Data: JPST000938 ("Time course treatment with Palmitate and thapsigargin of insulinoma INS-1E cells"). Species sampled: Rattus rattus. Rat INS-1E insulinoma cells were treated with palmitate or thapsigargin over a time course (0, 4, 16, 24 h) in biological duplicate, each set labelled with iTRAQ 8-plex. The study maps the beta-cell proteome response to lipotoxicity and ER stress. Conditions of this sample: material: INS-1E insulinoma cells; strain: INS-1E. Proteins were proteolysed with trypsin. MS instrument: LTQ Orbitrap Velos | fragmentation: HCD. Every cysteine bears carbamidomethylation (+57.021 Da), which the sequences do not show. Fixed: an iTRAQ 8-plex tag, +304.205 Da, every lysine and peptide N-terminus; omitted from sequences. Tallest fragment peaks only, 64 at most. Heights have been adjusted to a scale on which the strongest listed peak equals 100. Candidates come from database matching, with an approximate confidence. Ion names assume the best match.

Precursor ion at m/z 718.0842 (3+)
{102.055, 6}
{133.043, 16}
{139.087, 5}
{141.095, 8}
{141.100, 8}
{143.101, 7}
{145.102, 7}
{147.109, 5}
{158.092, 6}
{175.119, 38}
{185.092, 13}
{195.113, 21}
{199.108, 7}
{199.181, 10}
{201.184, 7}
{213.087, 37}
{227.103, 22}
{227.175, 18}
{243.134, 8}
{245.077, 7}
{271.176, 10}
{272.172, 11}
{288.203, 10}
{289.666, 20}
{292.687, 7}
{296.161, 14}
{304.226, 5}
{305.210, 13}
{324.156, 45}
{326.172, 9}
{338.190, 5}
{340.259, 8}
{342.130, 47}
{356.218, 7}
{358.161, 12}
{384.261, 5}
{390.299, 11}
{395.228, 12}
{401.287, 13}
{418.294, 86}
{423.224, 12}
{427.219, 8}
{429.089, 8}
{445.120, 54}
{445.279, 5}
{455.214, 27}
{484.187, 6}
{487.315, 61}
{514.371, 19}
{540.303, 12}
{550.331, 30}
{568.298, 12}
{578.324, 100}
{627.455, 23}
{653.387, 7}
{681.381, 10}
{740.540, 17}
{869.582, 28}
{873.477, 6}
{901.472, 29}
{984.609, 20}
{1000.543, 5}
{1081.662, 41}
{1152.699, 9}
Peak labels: y1 at 175.119; y2 at 288.203; y3 at 401.287; y4 at 514.371; y5 at 627.455; y6 at 740.540; y7 at 869.582; y8 at 984.609; y9 at 1081.662; y10 at 1152.699; b1 at 418.294; b2 at 578.324; b5 at 901.472; b6 at 1000.543; y1-17 at 158.092; y2-17 at 271.176; y3-17 at 384.261; a1 at 390.299; a2 at 550.331; a5 at 873.477; int PD-28 at 185.092; int PP at 195.113; int PE-28 at 199.108; int LL-28 at 199.181; int PD at 213.087; int PE at 227.103; int LL at 227.175; int EL at 243.134; int DE at 245.077; int PPE at 324.156; int PEV at 326.172; int LLL at 340.259; int PDE at 342.130; int ELL at 356.218; int DEL at 358.161; int PPEV at 423.224; int PDEL at 455.214; int CPPE at 484.187; int PDELL at 568.298; int PDELLL at 681.381; E immonium at 102.055; C(cam) immonium at 133.043; tag ion at 305.210
Sequence: LCPPEVAPDELLLLLR - high, 99%
Modified residues: only the fixed ones; Molecular formula: C91[13C]7H166N23[15N]O27S; Calculated mass: 2151.2280 Da; Precursor error: +1.3 ppm; Matched intensity: 76%; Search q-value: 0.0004; Protein: BLOC-2 complex member HPS6 (Hps6, Q7M733); Observed mass: 2151.231 Da; Residues the ladder does not order: P3-E5